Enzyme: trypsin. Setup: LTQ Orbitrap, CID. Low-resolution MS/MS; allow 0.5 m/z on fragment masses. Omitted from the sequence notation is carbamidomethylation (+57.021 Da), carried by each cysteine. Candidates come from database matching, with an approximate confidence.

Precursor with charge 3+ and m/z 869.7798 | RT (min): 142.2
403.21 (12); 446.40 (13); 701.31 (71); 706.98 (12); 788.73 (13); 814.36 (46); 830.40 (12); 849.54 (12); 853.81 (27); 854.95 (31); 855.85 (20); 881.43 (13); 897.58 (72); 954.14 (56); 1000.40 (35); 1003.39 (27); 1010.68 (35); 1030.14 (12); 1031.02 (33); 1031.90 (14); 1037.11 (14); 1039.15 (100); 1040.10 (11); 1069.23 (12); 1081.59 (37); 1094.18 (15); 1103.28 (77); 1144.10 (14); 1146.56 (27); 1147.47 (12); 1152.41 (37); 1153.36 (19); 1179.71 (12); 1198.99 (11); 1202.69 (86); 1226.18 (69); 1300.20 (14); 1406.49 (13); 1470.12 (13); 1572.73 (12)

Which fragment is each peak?
b3 403.21
y4 446.40
b6 701.31
b13++ 788.73
b7 814.36
y15++ 897.58
y16++ 954.14
b8 1000.40
b16++ 1003.39
y17++ 1010.68
y18-H2O++ 1030.14
y18++ 1039.15
b18++ 1081.59
y19-H2O++ 1094.18
y19++ 1103.28
b19++ 1146.56
y20++ 1152.41
b20++ 1202.69
y21++ 1226.18

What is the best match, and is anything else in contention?
- [Carbamyl]-IFVQGIIWDINSFDQWGVELGK [85%]

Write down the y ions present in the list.
y4, y15, y16, y17, y18, y19, y20 and y21.

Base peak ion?
Peak at m/z 1039.15, assigned y18++: the last 18 residues (GIIWDINSFDQWGVELGK), charge 2+.